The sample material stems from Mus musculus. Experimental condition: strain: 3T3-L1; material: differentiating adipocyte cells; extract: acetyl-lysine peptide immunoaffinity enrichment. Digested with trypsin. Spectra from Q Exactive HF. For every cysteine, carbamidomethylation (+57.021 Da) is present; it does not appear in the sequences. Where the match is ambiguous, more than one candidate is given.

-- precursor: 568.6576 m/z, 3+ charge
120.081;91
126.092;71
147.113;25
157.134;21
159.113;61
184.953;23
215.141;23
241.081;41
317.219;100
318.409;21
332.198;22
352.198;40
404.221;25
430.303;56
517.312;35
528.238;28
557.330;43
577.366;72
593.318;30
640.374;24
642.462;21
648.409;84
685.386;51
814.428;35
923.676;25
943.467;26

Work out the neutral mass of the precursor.
Result 1702.951 Da; calc: (m/z − 1.00728) × 3.

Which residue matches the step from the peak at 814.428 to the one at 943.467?
Observed difference: 129.039. Matching residue: glutamate (E). Residue mass: 129.043.

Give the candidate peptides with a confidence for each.
KVESLQEEIAFLK(+42.01)K
Estimated confidence: 95%
Not ruled out: n/a

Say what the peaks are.
317.219: y_2 | 120.081: immonium F | 648.409: y_5 | 577.366: y_4 | 126.092: immonium K(ac)-NH3 | 159.113: y_2 2+ | 430.303: y_3 | 685.386: b_6 | 557.330: b_5 | 814.428: b_7 | 943.467: b_8 | 147.113: y_1 | 332.198: internal IAF